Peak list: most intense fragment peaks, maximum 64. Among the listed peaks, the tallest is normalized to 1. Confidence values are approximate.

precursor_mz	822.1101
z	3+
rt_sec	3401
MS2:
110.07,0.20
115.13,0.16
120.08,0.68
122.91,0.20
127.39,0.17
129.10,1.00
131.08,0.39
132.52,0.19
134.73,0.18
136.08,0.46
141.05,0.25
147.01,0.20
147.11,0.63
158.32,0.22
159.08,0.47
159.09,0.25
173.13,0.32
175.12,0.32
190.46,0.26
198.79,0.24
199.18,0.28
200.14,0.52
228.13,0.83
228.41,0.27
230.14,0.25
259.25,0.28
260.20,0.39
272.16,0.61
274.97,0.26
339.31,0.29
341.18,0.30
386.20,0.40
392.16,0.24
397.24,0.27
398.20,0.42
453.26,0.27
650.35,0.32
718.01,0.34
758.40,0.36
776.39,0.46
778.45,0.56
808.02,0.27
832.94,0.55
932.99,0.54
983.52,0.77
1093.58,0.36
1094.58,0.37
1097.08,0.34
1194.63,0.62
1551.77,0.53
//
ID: SAINITSLLGNWTSLDKNFEIK [99%]
Formula: C111H178N28O35; Theoretical neutral mass: 2463.3009 Da; Mass error: +3.1 ppm; Precursor neutral mass: 2463.308 Da; Order not shown by the fragments: S1-A2, S7-L8, G10-W12, S14-D16, N18-E20
Ion assignments: 147.11 = y(1), 260.20 = y(2), 650.35 = y(5), 778.45 = y(6), 1093.58 = y(9), 1194.63 = y(10), 1551.77 = y(13), 776.39 = y(13)^2+, 832.94 = y(14)^2+, 932.99 = y(16)^2+, 983.52 = y(17)^2+, 1097.08 = y(19)^2+, 159.08 = b(2), 272.16 = b(3), 386.20 = b(4), 129.10 = y(1)-H2O, 131.08 = a(2), 200.14 = int(IN-CO), 228.13 = int(IN), 120.08 = imm F, 159.09 = imm W, 1094.58 = y(9) iso1

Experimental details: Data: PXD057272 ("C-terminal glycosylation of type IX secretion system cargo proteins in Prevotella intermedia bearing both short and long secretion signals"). Species: Prevotella intermedia ATCC 25611 = DSM 20706. For digestion, trypsin was used. The mass spectrometer used for acquisition was Orbitrap Fusion Lumos.